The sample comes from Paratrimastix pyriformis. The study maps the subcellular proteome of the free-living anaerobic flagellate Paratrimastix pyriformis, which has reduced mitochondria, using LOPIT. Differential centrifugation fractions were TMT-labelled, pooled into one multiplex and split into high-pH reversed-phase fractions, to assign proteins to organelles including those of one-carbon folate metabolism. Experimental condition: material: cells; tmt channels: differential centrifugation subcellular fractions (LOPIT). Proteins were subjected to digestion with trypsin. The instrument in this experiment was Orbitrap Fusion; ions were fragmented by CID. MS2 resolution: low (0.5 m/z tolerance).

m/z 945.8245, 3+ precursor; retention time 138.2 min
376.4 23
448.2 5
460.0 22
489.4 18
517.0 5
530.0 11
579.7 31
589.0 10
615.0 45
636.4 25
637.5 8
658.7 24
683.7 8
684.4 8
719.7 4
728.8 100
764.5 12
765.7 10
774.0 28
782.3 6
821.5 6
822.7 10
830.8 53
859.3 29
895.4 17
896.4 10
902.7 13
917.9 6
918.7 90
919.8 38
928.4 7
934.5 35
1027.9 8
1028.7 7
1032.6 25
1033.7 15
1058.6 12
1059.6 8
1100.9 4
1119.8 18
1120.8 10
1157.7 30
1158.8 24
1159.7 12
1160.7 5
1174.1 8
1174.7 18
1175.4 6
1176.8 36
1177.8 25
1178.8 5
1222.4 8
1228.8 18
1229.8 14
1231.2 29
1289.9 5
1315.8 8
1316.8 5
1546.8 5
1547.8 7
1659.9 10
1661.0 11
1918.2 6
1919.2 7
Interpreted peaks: 376.4 [y1 +K[+229.1629]] | 489.4 [y2 +L] | 636.4 [y3 +F] | 918.7 [y6 +PGQ] | 460.0 [y6²⁺] | 1032.6 [y7 +N] | 517.0 [y7²⁺] | 1119.8 [y8 +S] | 1176.8 [y9 +G] | 589.0 [y9²⁺] | 1289.9 [y10 +I] | 448.2 [b2 +[+229.1629]-MS] | 782.3 [b5 +YGN] | 895.4 [b6 +I] | 1058.6 [b7 +Y] | 530.0 [b7²⁺] | 1157.7 [b8 +V] | 579.7 [b8²⁺] | 1228.8 [b9 +A] | 615.0 [b9²⁺] | 1315.8 [b10 +S] | 658.7 [b10²⁺] | 1546.8 [b12 +C[+57.0215]A] | 774.0 [b12²⁺] | 1659.9 [b13 +I] | 830.8 [b13²⁺] | 859.3 [b14²⁺ +G] | 902.7 [b15²⁺ +S] | 1918.2 [b16 +N] | 1100.9 [b19²⁺ +PGQ] | 1174.1 [b20²⁺ +F] | 1661.0 [y14-H2O] | 764.5 [y4 or b5-H2O] | 637.5 [y3 isotope] | 896.4 [b6 isotope] | 919.8 [y6 isotope] | 1033.7 [y7 isotope] | 1059.6 [b7 isotope] | 1120.8 [y8 isotope] | 1158.8 [b8 isotope] | 1177.8 [y9 isotope] | 1229.8 [b9 isotope] | 1316.8 [b10 isotope] | 1919.2 [b16 isotope]
Possible peptides:
#1 [+229.1629]-MSYGNIYVASC[+57.0215]AIGSNPGQFLK[+229.1629] (confidence 0.99)
Modifications: a TMT 6/10/11-plex tag on the N-terminus, carbamidomethylation on C11 and a TMT 6/10/11-plex tag on K22; Calculated monoisotopic mass: 2834.4501 Da; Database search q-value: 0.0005; Measured neutral mass: 2834.452 Da; Peptide ends: one end was not made by the enzyme; Order taken from the database: M1-S2, Y3-N5, C11-A12, P17-Q19